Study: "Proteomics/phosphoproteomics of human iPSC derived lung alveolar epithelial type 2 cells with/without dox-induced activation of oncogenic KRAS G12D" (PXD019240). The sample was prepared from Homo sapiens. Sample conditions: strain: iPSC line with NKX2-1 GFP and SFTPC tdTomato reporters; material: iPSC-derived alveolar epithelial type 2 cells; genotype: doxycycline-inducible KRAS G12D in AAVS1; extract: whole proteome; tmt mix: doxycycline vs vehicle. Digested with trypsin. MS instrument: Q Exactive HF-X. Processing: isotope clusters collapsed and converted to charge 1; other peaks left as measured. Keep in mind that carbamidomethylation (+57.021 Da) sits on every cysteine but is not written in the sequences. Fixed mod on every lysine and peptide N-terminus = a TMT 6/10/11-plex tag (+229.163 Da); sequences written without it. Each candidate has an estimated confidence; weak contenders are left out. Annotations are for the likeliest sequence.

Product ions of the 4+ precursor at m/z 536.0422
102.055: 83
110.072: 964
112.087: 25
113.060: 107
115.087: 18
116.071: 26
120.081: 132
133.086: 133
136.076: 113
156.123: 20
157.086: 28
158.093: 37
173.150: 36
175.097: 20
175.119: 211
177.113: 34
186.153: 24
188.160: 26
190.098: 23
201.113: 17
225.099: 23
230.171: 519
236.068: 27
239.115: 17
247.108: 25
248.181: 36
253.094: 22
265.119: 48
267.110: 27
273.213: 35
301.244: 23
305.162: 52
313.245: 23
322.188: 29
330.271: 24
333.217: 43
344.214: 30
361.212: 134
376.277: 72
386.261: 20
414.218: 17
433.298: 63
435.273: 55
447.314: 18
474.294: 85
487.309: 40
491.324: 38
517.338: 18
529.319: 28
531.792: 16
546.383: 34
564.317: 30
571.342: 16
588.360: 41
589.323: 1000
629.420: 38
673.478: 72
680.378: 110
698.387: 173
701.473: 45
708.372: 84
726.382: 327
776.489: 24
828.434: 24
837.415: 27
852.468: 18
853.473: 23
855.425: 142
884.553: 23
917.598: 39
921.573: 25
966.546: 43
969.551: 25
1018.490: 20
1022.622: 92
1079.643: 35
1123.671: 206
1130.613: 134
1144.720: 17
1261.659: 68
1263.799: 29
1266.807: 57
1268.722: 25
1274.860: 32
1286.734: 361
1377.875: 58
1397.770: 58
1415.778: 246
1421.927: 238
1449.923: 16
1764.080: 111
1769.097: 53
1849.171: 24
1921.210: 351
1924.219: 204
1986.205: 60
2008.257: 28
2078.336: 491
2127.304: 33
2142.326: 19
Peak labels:
102.06: immonium E
110.07: immonium H
112.09: immonium R-NH3
120.08: immonium F
136.08: immonium Y
158.09: y(1)-NH3
175.12: y(1)
225.10: internal-DH-CO
230.17: tag ion
239.12: internal-HE-CO
247.11: internal-YT-H2O
253.09: internal-DH
265.12: internal-YT
267.11: internal-HE
305.16: y(2)-NH3
322.19: y(2)
333.22: a(1)
361.21: b(1)
435.27: y(3)
474.29: b(2)
487.31: internal-KE
531.79: parent-NH3++++
564.32: y(4)
588.36: internal-TKE
589.32: b(3)
698.39: a(4)
708.37: b(4)-H2O
726.38: b(4)
837.42: b(5)-H2O
855.43: b(5)
921.57: y(5)
1018.49: b(6)
1022.62: y(6)
1123.67: y(7)
1268.72: y(8)-H2O
1286.73: y(8)
1397.77: y(9)-H2O
1415.78: y(9)
Rank 1: MLDHEYTTKEIFR (0.99)
PTMs: only the fixed ones
Chemical formula: C91[13C]8H155N21[15N]2O27S
Mass error: +0.2 ppm
Explained intensity: 61%
Bond coverage: 12 of 12
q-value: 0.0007
Measured neutral mass: 2140.140 Da
Residues whose order the peaks leave open: none